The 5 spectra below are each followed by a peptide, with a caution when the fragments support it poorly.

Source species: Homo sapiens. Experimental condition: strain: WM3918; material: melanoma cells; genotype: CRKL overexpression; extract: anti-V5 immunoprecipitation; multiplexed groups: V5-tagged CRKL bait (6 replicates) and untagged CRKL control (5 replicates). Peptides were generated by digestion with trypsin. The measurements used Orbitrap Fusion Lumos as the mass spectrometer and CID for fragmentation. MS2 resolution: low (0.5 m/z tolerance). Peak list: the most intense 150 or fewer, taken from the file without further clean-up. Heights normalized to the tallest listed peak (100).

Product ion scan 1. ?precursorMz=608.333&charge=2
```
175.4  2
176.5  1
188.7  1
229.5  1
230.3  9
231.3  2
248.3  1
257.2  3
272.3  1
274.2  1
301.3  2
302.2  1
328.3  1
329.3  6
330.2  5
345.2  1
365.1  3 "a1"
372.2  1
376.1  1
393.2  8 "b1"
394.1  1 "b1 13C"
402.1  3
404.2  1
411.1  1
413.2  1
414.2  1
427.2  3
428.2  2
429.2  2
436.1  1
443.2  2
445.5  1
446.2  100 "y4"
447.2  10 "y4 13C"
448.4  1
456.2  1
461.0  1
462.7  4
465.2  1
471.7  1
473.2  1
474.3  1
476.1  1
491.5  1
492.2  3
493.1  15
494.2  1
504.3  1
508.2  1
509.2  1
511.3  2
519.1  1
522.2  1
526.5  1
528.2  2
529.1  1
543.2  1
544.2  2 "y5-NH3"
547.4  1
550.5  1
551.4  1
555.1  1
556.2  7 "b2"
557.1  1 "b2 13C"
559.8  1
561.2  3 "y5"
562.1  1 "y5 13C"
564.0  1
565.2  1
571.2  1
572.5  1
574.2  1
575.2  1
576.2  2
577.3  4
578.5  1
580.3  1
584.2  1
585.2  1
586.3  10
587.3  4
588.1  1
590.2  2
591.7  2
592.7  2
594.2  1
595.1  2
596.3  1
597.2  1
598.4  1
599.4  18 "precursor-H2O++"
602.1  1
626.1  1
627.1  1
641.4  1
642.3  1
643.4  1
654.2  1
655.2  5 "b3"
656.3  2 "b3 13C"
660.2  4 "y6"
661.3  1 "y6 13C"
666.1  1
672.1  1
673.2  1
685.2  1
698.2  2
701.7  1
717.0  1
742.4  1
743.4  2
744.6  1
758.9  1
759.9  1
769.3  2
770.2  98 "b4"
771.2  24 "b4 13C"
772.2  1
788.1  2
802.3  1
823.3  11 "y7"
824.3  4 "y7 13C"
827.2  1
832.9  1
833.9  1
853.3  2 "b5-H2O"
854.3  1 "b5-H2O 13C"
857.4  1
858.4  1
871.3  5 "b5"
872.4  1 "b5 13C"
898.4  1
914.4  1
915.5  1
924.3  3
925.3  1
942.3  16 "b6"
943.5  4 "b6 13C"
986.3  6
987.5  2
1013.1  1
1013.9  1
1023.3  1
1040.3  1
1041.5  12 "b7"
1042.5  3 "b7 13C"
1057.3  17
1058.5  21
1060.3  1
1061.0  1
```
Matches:
1. (tmt)-YYVDTAVR [99%]
Bonds covered: 7 of 7; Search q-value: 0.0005; Observed mass: 1214.651 Da

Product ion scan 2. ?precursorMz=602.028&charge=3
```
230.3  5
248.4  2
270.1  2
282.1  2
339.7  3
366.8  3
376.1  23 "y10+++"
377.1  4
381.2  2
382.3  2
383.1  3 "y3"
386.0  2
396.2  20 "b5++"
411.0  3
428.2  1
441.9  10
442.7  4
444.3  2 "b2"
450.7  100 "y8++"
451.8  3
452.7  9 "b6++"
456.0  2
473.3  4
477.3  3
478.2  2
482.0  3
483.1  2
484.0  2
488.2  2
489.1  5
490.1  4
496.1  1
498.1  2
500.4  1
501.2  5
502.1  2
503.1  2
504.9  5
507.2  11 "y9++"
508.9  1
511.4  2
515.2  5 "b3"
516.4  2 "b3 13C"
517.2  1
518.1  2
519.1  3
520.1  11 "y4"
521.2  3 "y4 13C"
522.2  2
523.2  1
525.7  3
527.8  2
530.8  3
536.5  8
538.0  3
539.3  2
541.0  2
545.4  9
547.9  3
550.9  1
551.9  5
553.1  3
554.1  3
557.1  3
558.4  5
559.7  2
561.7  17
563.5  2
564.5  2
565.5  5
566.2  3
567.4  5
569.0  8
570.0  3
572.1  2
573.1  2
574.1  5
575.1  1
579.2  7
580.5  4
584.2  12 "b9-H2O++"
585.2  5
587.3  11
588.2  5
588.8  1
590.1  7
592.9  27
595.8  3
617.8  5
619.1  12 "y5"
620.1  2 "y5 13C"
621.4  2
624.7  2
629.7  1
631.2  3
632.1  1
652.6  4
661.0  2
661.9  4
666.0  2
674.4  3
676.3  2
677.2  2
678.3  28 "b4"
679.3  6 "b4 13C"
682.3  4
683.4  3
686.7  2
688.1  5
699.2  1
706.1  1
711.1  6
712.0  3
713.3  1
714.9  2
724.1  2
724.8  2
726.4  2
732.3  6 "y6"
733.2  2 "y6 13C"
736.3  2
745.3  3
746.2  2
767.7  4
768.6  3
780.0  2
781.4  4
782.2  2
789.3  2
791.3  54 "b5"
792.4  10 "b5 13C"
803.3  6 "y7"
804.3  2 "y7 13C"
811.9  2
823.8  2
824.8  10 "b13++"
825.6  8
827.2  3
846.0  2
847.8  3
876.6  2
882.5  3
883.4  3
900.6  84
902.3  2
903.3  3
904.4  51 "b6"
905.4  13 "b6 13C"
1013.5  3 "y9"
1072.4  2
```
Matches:
1. (tmt)-TLAYLLPAIVHINH [99%]
Bonds covered: 11 of 13; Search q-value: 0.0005; Observed mass: 1803.062 Da

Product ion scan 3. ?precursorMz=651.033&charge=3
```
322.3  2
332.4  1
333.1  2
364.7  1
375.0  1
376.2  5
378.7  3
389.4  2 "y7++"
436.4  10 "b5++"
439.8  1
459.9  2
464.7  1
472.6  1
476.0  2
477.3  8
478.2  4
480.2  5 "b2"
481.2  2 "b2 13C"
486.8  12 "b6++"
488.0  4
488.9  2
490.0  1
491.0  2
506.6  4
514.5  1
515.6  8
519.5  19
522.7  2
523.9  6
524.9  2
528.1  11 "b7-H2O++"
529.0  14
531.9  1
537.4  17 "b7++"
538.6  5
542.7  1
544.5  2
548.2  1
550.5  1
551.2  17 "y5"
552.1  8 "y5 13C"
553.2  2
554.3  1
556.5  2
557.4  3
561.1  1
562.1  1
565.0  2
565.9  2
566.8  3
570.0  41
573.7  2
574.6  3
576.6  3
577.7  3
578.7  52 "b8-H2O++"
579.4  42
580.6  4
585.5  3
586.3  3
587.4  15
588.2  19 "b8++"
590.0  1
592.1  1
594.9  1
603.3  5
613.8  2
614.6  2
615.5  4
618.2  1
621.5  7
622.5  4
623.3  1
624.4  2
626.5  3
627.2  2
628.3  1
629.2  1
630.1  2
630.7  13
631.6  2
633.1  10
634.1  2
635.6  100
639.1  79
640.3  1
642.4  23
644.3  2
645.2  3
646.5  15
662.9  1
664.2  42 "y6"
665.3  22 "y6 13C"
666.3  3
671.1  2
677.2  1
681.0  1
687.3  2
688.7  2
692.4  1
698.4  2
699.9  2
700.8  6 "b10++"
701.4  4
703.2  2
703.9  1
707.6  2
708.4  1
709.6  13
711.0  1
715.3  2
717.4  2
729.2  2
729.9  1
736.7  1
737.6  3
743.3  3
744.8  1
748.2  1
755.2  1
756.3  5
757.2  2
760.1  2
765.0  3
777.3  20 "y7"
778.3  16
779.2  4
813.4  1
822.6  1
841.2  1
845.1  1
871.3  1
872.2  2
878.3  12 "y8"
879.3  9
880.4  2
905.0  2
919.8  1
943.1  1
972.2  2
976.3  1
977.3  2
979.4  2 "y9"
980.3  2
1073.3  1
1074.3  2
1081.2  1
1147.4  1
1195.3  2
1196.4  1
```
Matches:
1. (tmt)-IHYLDTTTLIE(-h2o)PAPR [75%]
Observed mass: 1950.077 Da

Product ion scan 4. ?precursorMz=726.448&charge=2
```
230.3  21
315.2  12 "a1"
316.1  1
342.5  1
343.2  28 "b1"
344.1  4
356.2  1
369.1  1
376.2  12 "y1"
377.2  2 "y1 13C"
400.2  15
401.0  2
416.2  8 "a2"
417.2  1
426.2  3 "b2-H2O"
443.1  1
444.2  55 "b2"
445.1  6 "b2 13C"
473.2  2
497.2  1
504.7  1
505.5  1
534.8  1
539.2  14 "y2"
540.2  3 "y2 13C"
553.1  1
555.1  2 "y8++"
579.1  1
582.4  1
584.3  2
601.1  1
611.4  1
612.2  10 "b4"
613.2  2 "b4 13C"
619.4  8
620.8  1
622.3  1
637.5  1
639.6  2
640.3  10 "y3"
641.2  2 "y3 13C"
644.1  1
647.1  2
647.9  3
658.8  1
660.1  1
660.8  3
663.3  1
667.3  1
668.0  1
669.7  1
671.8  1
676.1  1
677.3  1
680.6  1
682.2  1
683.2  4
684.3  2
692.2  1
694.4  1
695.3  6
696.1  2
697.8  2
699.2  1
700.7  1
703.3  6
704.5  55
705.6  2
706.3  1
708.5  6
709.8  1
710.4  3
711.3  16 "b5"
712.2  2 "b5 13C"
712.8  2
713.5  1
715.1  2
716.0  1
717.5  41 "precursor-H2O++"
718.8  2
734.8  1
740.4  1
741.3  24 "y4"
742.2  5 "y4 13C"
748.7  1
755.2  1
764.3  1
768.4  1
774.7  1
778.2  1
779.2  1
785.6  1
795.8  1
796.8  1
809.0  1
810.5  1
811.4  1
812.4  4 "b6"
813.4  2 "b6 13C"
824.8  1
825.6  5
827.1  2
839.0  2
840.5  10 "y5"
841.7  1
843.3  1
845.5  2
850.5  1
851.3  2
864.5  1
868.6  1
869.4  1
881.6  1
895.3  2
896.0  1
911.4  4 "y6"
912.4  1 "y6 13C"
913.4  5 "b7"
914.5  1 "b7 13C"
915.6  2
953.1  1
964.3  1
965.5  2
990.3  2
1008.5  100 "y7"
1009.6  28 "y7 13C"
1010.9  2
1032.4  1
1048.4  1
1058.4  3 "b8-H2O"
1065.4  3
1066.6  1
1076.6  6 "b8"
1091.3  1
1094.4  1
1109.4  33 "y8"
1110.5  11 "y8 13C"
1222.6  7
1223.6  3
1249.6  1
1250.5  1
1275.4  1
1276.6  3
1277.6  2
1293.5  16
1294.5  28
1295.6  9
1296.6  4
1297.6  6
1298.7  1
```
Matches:
1. (tmt)-LTPAVTTYK(tmt) [99%]
Bonds covered: 8 of 8; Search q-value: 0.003; Observed mass: 1450.881 Da

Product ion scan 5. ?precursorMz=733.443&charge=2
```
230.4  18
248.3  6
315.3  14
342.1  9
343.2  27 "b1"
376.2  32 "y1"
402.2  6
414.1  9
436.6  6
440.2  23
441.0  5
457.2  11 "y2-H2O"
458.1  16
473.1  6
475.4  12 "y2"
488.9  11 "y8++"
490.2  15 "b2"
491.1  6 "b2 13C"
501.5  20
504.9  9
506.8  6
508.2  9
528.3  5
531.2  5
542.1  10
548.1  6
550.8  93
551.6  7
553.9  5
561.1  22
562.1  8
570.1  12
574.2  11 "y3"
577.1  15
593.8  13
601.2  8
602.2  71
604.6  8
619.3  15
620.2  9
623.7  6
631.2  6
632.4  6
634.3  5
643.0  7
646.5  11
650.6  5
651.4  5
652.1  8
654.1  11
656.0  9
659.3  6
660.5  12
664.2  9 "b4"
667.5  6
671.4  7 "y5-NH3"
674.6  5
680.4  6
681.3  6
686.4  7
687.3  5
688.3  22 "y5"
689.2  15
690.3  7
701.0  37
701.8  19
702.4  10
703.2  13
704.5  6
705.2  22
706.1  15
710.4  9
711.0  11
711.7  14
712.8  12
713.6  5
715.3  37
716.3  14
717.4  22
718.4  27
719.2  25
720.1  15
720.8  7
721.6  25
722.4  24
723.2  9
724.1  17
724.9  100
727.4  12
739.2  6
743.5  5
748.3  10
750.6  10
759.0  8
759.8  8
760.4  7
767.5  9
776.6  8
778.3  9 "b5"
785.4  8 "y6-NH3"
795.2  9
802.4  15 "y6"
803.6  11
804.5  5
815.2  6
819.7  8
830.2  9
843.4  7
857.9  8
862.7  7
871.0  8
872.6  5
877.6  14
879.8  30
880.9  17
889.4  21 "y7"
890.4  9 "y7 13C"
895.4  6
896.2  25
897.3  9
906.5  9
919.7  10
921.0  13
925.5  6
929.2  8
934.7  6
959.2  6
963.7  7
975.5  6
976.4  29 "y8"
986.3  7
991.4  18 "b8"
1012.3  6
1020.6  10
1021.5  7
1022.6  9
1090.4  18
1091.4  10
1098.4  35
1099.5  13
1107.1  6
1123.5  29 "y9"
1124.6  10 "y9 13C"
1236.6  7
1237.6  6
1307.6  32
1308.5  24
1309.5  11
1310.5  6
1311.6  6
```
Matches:
1. (tmt)-LFSSNGGVVK(tmt) [99%]
Bonds covered: 8 of 9; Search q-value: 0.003; Observed mass: 1464.871 Da